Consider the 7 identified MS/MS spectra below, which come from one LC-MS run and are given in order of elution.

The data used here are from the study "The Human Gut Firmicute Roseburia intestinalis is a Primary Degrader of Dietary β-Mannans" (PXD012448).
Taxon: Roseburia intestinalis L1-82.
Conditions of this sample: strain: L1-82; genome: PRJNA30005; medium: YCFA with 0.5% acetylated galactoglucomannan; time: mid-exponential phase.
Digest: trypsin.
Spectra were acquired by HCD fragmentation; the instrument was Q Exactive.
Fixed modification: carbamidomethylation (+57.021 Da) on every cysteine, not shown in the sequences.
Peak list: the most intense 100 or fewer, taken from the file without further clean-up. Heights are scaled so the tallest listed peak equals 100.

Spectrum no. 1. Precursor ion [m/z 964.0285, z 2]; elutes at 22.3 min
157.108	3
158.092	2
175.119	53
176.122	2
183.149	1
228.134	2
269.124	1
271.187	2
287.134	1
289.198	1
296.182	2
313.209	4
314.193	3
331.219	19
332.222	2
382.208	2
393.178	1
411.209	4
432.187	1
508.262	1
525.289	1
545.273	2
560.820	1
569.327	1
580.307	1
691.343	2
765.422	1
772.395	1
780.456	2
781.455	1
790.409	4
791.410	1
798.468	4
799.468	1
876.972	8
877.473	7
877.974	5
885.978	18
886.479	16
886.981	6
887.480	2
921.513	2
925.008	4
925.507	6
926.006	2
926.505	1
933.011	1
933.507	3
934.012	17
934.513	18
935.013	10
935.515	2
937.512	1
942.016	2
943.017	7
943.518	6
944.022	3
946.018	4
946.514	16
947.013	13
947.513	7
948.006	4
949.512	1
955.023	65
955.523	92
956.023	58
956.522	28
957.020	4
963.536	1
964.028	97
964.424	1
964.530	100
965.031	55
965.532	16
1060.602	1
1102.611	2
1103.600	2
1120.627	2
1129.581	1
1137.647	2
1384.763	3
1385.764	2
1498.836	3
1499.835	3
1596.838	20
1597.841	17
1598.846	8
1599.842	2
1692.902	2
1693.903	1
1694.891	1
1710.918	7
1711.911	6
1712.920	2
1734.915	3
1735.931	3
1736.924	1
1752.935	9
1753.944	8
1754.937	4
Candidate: IGGATYQVPIEVRPDRR - very likely
Mods: none | Residues the ladder does not order: I1-G3, A4-Q7, P9-E11, V12-R13, P14-D15
Labelled peaks: 157.11 -> y1-H2O | 158.09 -> y1-NH3 | 175.12 -> y1 | 176.12 -> y1 M+1 | 228.13 -> b3 | 287.13 -> internal GGAT | 313.21 -> y2-H2O | 314.19 -> y2-NH3 | 331.22 -> y2 | 332.22 -> y2 M+1 | 382.21 -> b5-H2O | 393.18 -> internal TYQ | 525.29 -> y4-H2O | 545.27 -> b6-H2O | 560.82 -> y9-NH3(2+) | 569.33 -> y9(2+) | 691.34 -> b7 | 772.40 -> b8-H2O | 780.46 -> y6-H2O | 781.46 -> y6-H2O M+1 | 790.41 -> b8 | 791.41 -> b8 M+1 | 798.47 -> y6 | 799.47 -> y6 M+1 | 876.97 -> b16(2+) | 877.47 -> b16(2+) M+1 | 877.97 -> b16(2+) M+2 | 955.02 -> prec-H2O(2+) | 955.52 -> prec-NH3(2+) | 956.02 -> prec-NH3(2+) M+1 | 956.52 -> prec-NH3(2+) M+2 | 957.02 -> prec-NH3(2+) M+3 | 964.03 -> prec(2+) | 964.53 -> prec(2+) M+1 | 965.03 -> prec(2+) M+2 | 965.53 -> prec(2+) M+3 | 1120.63 -> y9-NH3 | 1129.58 -> b11 | 1137.65 -> y9 | 1384.76 -> b13 | 1385.76 -> b13 M+1 | 1596.84 -> b15 | 1597.84 -> b15 M+1 | 1598.85 -> b15 M+2 | 1599.84 -> b15 M+3 | 1734.92 -> b16-H2O | 1735.93 -> b16-H2O M+1 | 1736.92 -> b16-H2O M+2 | 1752.94 -> b16 | 1753.94 -> b16 M+1 | 1754.94 -> b16 M+2

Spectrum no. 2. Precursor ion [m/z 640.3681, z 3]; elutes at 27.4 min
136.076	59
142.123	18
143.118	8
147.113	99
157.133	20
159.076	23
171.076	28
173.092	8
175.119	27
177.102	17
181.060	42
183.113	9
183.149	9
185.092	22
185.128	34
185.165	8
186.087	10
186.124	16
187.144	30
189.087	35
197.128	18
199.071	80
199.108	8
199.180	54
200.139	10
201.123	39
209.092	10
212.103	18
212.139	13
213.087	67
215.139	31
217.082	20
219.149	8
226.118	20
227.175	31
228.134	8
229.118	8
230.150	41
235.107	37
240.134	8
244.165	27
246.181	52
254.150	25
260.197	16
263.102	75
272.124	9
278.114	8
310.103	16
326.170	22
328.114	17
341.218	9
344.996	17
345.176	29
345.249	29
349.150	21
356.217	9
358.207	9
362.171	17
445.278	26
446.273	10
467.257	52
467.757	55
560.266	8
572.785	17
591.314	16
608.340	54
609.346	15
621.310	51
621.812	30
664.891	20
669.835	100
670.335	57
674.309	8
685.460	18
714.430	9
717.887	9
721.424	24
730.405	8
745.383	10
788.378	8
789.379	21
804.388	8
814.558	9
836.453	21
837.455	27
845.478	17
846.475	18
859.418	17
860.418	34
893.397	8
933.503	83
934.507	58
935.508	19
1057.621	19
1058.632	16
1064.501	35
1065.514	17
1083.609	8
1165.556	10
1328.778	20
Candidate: TKDFVTAVDEKNIIVVK - near certain
Mods: none | Residues the ladder does not order: T1-K2, T6-V8, D9-K11, N12-I14
Labelled peaks: 147.11 -> y1 | 173.09 -> b3(2+) | 212.14 -> b2-H2O | 230.15 -> b2 | 246.18 -> y2 | 345.18 -> b3 | 345.25 -> y3 | 591.31 -> b5 | 664.89 -> y12(2+) | 685.46 -> y6 | 714.43 -> y13(2+) | 745.38 -> b7-H2O | 837.46 -> b15(2+) | 845.48 -> y15(2+) | 1057.62 -> y9 | 1058.63 -> y9 M+1 | 1328.78 -> y12
Further peaks fit a co-eluting peptide: ITGFADLSDNPK, charge 2, m/z 639.32; its peaks: 215.14 -> b2 | 244.17 -> y2 | 358.21 -> y3 | 560.27 -> y5 | 788.38 -> y7 | 859.42 -> y8

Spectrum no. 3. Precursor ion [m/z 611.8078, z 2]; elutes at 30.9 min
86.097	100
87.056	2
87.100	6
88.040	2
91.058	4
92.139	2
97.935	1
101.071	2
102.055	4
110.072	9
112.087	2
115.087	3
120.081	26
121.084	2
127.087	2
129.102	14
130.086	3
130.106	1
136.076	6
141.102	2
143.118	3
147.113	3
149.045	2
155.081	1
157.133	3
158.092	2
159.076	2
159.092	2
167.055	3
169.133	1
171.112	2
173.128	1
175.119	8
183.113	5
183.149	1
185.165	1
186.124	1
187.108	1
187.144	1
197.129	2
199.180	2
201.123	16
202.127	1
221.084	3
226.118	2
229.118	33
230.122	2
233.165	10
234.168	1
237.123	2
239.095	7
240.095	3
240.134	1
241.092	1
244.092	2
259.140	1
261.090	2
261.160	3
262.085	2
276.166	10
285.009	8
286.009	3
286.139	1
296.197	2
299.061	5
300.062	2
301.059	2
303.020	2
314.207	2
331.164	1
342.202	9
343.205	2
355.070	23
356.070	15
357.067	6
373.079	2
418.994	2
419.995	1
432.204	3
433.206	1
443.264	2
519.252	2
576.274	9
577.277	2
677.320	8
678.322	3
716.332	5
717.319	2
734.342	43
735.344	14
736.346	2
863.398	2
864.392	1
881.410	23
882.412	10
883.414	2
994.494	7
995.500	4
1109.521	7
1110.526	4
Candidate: IDLFGTGNETR - near certain
Mods: none | Residues the ladder does not order: N8-E9
Labelled peaks: 86.10 -> Imm-L/I | 87.06 -> Imm-N | 87.10 -> Imm-L/I M+1 | 88.04 -> Imm-D | 102.06 -> Imm-E | 112.09 -> Imm-R-NH3 | 120.08 -> Imm-F | 121.08 -> Imm-F M+1 | 158.09 -> y1-NH3 | 159.08 -> internal GT | 175.12 -> y1 | 201.12 -> a2 | 202.13 -> a2 M+1 | 229.12 -> b2 | 230.12 -> b2 M+1 | 233.17 -> internal LF-CO | 234.17 -> internal LF-CO M+1 | 244.09 -> internal NE | 259.14 -> y2-NH3 | 261.16 -> internal LF | 276.17 -> y2 | 314.21 -> a3 | 342.20 -> b3 | 343.21 -> b3 M+1 | 432.20 -> y8-H2O(2+) | 433.21 -> internal DLFG | 519.25 -> y4 | 576.27 -> y5 | 577.28 -> y5 M+1 | 677.32 -> y6 | 678.32 -> y6 M+1 | 716.33 -> y7-H2O | 717.32 -> y7-NH3 | 734.34 -> y7 | 735.34 -> y7 M+1 | 736.35 -> y7 M+2 | 863.40 -> y8-H2O | 881.41 -> y8 | 882.41 -> y8 M+1 | 883.41 -> y8 M+2 | 994.49 -> y9 | 995.50 -> y9 M+1 | 1109.52 -> y10 | 1110.53 -> y10 M+1

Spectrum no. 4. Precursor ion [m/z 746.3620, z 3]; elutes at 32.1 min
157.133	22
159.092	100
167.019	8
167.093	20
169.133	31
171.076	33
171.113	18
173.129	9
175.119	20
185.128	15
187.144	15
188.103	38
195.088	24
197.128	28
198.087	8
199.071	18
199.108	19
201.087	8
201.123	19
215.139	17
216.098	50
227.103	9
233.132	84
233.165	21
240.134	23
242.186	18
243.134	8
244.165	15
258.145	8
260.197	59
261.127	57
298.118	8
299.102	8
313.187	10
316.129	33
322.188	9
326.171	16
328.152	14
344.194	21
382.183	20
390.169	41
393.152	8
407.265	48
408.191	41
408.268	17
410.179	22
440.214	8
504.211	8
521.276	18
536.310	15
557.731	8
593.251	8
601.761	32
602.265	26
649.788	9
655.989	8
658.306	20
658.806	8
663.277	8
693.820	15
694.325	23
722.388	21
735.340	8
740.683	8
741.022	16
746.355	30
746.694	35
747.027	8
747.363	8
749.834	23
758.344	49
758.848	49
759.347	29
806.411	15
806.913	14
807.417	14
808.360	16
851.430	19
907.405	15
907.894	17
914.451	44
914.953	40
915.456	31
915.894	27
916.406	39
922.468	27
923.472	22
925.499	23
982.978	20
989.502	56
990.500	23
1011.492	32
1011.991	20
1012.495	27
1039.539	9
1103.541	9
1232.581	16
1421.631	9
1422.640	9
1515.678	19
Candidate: NTGHSEYRDAALAEWEFIK - near certain
Mods: none | Residues the ladder does not order: N1-T2, S5-E6, Y7-A11, I18-K19
Labelled peaks: 157.13 -> internal AL-CO | 159.09 -> Imm-W | 167.09 -> internal GH-CO | 185.13 -> internal AL | 188.10 -> a2 | 195.09 -> internal GH | 198.09 -> b2-H2O | 199.07 -> b2-NH3 | 201.09 -> internal AE | 216.10 -> b2 | 242.19 -> y2-H2O | 260.20 -> y2 | 298.12 -> internal EW-H2O | 316.13 -> internal EW | 382.18 -> a4 | 393.15 -> b4-NH3 | 407.27 -> y3 | 408.27 -> y3 M+1 | 410.18 -> b4 | 536.31 -> y4 | 557.73 -> b10-NH3(2+) | 593.25 -> b11-NH3(2+) | 601.76 -> b11(2+) | 602.27 -> b11(2+) M+1 | 649.79 -> b12-NH3(2+) | 658.31 -> b12(2+) | 658.81 -> b12(2+) M+1 | 693.82 -> b13(2+) | 694.33 -> b13(2+) M+1 | 722.39 -> y5 | 746.36 -> prec(3+) | 746.69 -> prec(3+) M+1 | 747.03 -> prec(3+) M+2 | 747.36 -> prec(3+) M+3 | 749.83 -> b14-NH3(2+) | 758.34 -> b14(2+) | 758.85 -> b14(2+) M+1 | 759.35 -> b14(2+) M+2 | 806.41 -> y13(2+) | 806.91 -> y13(2+) M+1 | 807.42 -> y13(2+) M+2 | 851.43 -> y6 | 914.45 -> y15(2+) | 914.95 -> y15(2+) M+1 | 915.46 -> y15(2+) M+2 | 915.89 -> b16(2+) | 922.47 -> y7 | 923.47 -> y7 M+1 | 982.98 -> y16(2+) | 1011.49 -> y17(2+) | 1011.99 -> y17(2+) M+1 | 1012.50 -> y17(2+) M+2 | 1515.68 -> b14

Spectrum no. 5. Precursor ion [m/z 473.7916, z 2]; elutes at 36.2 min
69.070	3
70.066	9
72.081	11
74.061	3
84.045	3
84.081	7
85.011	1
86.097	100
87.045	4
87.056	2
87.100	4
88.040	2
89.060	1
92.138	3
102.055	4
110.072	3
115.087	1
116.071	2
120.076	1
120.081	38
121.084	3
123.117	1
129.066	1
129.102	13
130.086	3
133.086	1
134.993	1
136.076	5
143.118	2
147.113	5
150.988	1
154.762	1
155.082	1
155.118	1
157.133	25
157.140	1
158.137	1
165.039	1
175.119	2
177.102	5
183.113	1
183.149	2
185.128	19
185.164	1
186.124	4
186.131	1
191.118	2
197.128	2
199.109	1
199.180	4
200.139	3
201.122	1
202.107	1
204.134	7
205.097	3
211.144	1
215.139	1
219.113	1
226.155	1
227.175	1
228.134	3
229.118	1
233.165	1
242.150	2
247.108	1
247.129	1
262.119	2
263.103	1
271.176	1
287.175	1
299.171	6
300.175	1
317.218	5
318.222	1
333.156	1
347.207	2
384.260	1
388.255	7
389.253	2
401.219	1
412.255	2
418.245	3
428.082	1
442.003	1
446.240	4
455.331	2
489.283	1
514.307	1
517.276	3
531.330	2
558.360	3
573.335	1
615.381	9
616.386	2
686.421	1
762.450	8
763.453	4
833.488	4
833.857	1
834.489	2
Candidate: IAFGGIAIGK - near certain
Mods: none | Residues the ladder does not order: none
Labelled peaks: 84.08 -> Imm-K-NH3 | 86.10 -> Imm-L/I | 87.10 -> Imm-L/I M+1 | 120.08 -> Imm-F | 121.08 -> Imm-F M+1 | 129.10 -> y1-H2O | 130.09 -> y1-NH3 | 147.11 -> y1 | 157.13 -> a2 | 158.14 -> a2 M+1 | 177.10 -> internal FG-CO | 185.13 -> b2 | 186.12 -> y2-H2O | 186.13 -> b2 M+1 | 191.12 -> internal AF-CO | 204.13 -> y2 | 205.10 -> internal FG | 219.11 -> internal AF | 228.13 -> internal GGI | 242.15 -> internal GIA | 262.12 -> internal FGG | 299.17 -> internal GGIA | 300.18 -> internal GGIA M+1 | 317.22 -> y3 | 318.22 -> y3 M+1 | 333.16 -> internal AFGG | 388.26 -> y4 | 418.25 -> a5 | 446.24 -> b5 | 558.36 -> y6 | 615.38 -> y7 | 616.39 -> y7 M+1 | 762.45 -> y8 | 763.45 -> y8 M+1 | 833.49 -> y9 | 834.49 -> y9 M+1

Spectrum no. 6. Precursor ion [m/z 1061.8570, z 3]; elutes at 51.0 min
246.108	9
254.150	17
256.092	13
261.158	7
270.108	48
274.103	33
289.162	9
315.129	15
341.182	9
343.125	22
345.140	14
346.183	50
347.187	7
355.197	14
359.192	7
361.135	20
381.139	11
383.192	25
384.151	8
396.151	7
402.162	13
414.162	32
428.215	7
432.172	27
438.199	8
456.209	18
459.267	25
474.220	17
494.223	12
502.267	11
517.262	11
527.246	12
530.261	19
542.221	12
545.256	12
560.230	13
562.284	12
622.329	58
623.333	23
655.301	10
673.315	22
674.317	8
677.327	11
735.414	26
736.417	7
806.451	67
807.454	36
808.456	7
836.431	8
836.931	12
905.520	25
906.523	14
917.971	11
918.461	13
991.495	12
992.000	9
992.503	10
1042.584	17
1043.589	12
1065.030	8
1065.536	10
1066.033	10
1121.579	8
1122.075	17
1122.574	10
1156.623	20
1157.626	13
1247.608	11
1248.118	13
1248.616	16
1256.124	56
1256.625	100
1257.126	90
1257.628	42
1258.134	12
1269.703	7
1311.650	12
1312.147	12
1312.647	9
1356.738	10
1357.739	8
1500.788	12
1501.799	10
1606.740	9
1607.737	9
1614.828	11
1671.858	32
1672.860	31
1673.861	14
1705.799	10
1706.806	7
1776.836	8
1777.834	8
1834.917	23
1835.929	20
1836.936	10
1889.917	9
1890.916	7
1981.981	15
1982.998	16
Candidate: ISASDAQPGDLFFYGNGSSINHVAIYIGGGR - near certain
Mods: none | Residues the ladder does not order: I1-S4, P8-D10, G17-S18, G29-R31
Labelled peaks: 246.11 -> internal SAS | 254.15 -> b3-H2O | 256.09 -> internal ASD-H2O | 261.16 -> internal LF | 270.11 -> internal PGD | 274.10 -> internal ASD | 289.16 -> y3 | 315.13 -> internal DAQ | 341.18 -> b4-H2O | 345.14 -> internal ASDA | 346.18 -> y4 | 347.19 -> y4 M+1 | 359.19 -> b4 | 361.14 -> internal SASD | 383.19 -> internal PGDL | 402.16 -> internal SDAQ | 456.21 -> b5-H2O | 459.27 -> y5 | 474.22 -> b5 | 517.26 -> a6 | 527.25 -> b6-H2O | 530.26 -> internal PGDLF | 545.26 -> b6 | 622.33 -> y6 | 623.33 -> y6 M+1 | 655.30 -> b7-H2O | 673.32 -> b7 | 674.32 -> b7 M+1 | 677.33 -> internal PGDLFF | 735.41 -> y7 | 736.42 -> y7 M+1 | 806.45 -> y8 | 807.45 -> y8 M+1 | 808.46 -> y8 M+2 | 836.43 -> y17(2+) | 836.93 -> y17(2+) M+1 | 905.52 -> y9 | 906.52 -> y9 M+1 | 917.97 -> y18(2+) | 991.50 -> y19(2+) | 992.00 -> y19(2+) M+1 | 992.50 -> y19(2+) M+2 | 1042.58 -> y10 | 1043.59 -> y10 M+1 | 1065.03 -> y20(2+) | 1065.54 -> y20(2+) M+1 | 1066.03 -> y20(2+) M+2 | 1121.58 -> y21(2+) | 1122.08 -> y21(2+) M+1 | 1122.57 -> y21(2+) M+2 | 1156.62 -> y11 | 1157.63 -> y11 M+1 | 1247.61 -> y24-NH3(2+) | 1248.12 -> y24-NH3(2+) M+1 | 1248.62 -> y24-NH3(2+) M+2 | 1256.12 -> y24(2+) | 1256.63 -> y24(2+) M+1 | 1257.13 -> y24(2+) M+2 | 1257.63 -> y24(2+) M+3 | 1269.70 -> y12 | 1311.65 -> y25-NH3(2+) | 1312.15 -> y25-NH3(2+) M+1 | 1312.65 -> y25-NH3(2+) M+2 | 1356.74 -> y13 | 1357.74 -> y13 M+1 | 1500.79 -> y15 | 1501.80 -> y15 M+1 | 1614.83 -> y16 | 1671.86 -> y17 | 1672.86 -> y17 M+1 | 1673.86 -> y17 M+2 | 1834.92 -> y18 | 1835.93 -> y18 M+1 | 1836.94 -> y18 M+2 | 1981.98 -> y19 | 1983.00 -> y19 M+1

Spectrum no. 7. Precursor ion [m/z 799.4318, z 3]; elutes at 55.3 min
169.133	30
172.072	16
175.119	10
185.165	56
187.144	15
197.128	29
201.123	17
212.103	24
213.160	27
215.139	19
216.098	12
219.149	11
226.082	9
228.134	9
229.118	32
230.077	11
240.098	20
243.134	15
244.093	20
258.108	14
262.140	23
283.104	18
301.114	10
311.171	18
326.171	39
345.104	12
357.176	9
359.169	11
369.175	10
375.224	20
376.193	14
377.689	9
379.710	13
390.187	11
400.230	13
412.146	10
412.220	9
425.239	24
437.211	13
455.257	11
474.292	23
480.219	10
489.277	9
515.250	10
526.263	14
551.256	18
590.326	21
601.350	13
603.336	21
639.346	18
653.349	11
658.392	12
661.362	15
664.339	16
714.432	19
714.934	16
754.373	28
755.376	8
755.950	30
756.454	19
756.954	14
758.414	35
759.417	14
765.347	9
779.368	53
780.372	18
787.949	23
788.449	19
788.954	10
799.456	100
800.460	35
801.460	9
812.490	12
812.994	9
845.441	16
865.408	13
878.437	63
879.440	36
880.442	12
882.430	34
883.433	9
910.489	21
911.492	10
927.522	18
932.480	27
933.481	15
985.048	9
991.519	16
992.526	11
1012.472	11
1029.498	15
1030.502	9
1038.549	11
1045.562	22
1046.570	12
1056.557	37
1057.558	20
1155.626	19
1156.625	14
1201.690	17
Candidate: VIPVNTNLDQFVEQPVEVLDK - near certain
Mods: none | Residues the ladder does not order: V1-I2, P3-F11, P15-V16, D20-K21
Labelled peaks: 185.17 -> a2 | 213.16 -> b2 | 262.14 -> y2 | 311.17 -> internal PVN | 326.17 -> internal PVE | 357.18 -> internal LDQ | 375.22 -> y3 | 400.23 -> y7(2+) | 412.22 -> internal PVNT | 425.24 -> internal PVEV | 455.26 -> y8-H2O(2+) | 474.29 -> y4 | 526.26 -> internal PVNTN | 603.34 -> y5 | 639.35 -> internal PVNTNL | 653.35 -> internal PVEVLD | 878.44 -> y15-NH3(2+) | 910.49 -> y8-NH3 | 911.49 -> y8-NH3 M+1 | 927.52 -> y8 | 1038.55 -> y9-H2O | 1056.56 -> y9 | 1057.56 -> y9 M+1 | 1155.63 -> y10 | 1156.63 -> y10 M+1